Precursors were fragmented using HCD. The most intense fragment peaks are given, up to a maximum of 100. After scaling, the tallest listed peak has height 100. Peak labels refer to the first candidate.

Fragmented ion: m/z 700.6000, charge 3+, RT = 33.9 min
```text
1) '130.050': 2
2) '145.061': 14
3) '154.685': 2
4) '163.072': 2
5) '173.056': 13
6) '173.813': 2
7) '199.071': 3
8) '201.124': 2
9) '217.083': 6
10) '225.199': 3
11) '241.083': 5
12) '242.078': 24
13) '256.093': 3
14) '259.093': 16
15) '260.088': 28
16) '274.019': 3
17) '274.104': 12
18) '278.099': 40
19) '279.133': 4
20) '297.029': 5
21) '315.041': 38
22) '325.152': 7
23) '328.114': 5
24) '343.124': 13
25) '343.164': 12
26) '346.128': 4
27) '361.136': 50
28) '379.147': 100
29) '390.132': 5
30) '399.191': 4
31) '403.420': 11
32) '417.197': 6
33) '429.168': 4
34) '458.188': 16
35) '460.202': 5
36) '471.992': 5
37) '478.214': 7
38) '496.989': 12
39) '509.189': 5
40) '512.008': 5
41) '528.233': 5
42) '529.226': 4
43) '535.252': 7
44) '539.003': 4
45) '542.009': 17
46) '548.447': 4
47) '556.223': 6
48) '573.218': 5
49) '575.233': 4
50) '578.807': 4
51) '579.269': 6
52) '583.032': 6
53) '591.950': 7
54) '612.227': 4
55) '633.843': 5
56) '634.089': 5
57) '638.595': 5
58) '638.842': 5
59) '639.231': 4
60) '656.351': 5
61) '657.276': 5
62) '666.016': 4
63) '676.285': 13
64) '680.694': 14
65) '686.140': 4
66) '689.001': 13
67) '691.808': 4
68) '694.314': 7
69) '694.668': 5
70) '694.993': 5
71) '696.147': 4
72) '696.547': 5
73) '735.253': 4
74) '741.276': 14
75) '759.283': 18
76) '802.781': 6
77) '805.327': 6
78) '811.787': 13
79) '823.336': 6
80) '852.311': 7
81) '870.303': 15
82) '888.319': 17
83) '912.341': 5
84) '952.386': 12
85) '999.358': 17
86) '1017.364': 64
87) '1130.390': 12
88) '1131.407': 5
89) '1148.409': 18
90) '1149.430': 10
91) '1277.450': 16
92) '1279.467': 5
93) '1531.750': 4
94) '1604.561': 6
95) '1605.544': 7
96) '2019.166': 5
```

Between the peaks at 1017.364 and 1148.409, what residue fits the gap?
A difference of 131.045 is observed; it matches methionine (M), residue mass 131.040.

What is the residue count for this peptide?
20 residues in total.

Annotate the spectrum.
y4+ 379.147
b10+ 1017.364
y4-H2O+ 361.136
y3+ 278.099
y3-H2O+ 260.088
b8+ 759.283
b11+ 1148.409
b9+ 888.319
b10-H2O+ 999.358
b5+ 458.188
b12+ 1277.450
internal EE 259.093
b9-H2O+ 870.303
b2+ 145.061
b8-H2O+ 741.276
internal DG 173.056
y7-H2O+ 676.285
b11-H2O+ 1130.390
internal TN(+0.98)G 274.104
y9+ 952.386
b4+ 343.164
b4-H2O+ 325.152
y5+ 478.214
b15-H2O+ 1604.561
internal TD 217.083
y8+ 823.336
internal DTVT 417.197
y8-H2O+ 805.327
y6+ 579.269
y5-H2O+ 460.202
internal EDT-H2O 328.114
internal EE-H2O 241.083
b6+ 573.218
internal EEM 390.132
internal EDT 346.128
b7-H2O+ 612.227
internal TN(+0.98)G-H2O 256.093
internal TD-H2O 199.071
y2+ 163.072
internal TV 201.124

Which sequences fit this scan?
SGPTDDGEEEMEEDTVTN(+0.98)GS
Confidence: 99%
Alternative assignments: n/a

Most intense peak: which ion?
Ion y4+ is the peak at m/z 379.147: the last 4 residues (TNGS), charge 1+.